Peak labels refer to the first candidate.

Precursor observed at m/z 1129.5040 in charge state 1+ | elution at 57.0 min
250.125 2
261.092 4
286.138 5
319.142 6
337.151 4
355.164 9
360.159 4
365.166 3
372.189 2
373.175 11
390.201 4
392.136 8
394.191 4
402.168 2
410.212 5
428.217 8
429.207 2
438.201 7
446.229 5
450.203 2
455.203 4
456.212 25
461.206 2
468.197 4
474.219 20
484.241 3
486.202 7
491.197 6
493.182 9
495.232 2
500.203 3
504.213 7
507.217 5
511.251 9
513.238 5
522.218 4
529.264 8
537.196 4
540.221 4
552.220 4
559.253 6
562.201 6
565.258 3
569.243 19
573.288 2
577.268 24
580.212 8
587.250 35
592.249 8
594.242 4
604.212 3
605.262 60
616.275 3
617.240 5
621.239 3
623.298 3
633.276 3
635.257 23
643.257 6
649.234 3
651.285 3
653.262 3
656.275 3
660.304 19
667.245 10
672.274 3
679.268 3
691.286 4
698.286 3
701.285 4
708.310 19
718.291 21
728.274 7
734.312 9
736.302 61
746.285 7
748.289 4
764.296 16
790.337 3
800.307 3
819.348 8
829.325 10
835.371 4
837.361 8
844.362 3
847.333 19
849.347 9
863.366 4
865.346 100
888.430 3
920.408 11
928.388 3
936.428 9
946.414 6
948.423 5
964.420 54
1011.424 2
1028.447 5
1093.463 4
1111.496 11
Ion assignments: 865.346 = b8; 736.302 = b7; 605.262 = b6; 964.420 = b9; 587.250 = b6-H2O; 456.212 = b5-H2O; 577.268 = a6; 635.257 = internal PSSTMM; 718.291 = b7-H2O; 474.219 = b5; 847.333 = b8-H2O; 708.310 = a7; 373.175 = b4; 1111.496 = parent-H2O; 493.182 = internal TMME; 936.428 = a9; 837.361 = a8; 392.136 = internal MME; 504.213 = internal PSSTM; 491.197 = internal MMEV; 946.414 = b9-H2O; 286.138 = b3; 446.229 = a5; 1028.447 = y9; 394.191 = y3; 360.159 = internal MEV; 261.092 = internal ME; 844.362 = y7; 656.275 = y5
Sequence: TPSSTMMEVF (prob. 0.99)
Modifications: none; Chemical formula: C48H76N10O17S2; Monoisotopic mass: 1128.4831 Da; Explained intensity: 60%; Cleavages seen: 8 of 9; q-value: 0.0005; Protein match: Ubiquitin-associated protein 2-like (UBAP2L, Q14157); Position in protein: 425-434; Species: Homo sapiens; Stretches of unproven order: P2-S3

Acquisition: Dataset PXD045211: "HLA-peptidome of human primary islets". Sample: Homo sapiens. Sample details: material: pancreatic islets; clinical group: non-diabetic donor; treatment: none (untreated); extract: HLA class I-bound peptides (W6/32 immunoprecipitation). Data were acquired on peptides that had not been treated with a protease. Mass spectrometer: timsTOF SCP.